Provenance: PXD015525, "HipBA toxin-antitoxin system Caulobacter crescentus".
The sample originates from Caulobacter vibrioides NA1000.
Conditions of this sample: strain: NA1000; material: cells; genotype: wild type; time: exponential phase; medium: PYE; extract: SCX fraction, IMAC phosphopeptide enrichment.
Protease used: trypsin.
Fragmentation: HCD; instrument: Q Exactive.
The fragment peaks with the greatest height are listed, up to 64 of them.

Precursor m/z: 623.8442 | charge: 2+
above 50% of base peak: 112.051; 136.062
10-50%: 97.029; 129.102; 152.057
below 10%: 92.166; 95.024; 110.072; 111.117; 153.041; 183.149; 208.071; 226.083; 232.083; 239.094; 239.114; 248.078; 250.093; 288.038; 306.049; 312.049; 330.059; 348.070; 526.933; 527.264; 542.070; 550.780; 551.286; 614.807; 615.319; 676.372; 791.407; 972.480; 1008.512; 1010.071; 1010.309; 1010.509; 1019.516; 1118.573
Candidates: {"KVDIDYTHKK": "90%"}
PTMs: none; Chemical formula: C56H91N15O17; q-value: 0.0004; Species: Caulobacter vibrioides; Measured neutral mass: 1245.674 Da
Peak assignments: 110.072 (imm. H), 129.102 (y1-H2O), 550.780 (b9^2), 551.286 (y9-NH3^2), 615.319 (precursor-NH3^2), 676.372 (y5), 791.407 (y6), 972.480 (b8), 1019.516 (y8), 1118.573 (y9)